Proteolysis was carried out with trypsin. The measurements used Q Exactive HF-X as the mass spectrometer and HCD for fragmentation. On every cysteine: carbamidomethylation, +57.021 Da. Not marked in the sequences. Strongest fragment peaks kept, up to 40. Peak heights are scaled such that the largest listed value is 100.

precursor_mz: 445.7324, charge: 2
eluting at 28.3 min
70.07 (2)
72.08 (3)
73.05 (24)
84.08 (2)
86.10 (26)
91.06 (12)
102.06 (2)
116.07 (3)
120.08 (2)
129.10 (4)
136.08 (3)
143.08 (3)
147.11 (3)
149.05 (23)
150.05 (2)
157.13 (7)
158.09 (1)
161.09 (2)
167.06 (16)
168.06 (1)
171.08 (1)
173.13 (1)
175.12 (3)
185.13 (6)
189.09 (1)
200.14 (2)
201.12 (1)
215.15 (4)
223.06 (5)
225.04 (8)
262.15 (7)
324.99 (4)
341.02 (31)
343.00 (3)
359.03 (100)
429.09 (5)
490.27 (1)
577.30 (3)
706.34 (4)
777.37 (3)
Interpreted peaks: y1 at 175.12 | y2 at 262.15 | y4 at 490.27 | y5 at 577.30 | y6 at 706.34 | y7 at 777.37 | b2 at 185.13 | y1-NH3 at 158.09 | a2 at 157.13 | imm. L/I at 86.10 | imm. E at 102.06
Putative IDs:
1. IAESLDSR, confident
Modified residues: none
Formula: C36H63N11O15
Monoisotopic mass: 889.4505 Da
Backbone bonds with an ion: 6 of 7
Neutral mass: 889.450 Da
Residues the ladder does not order: L5-D6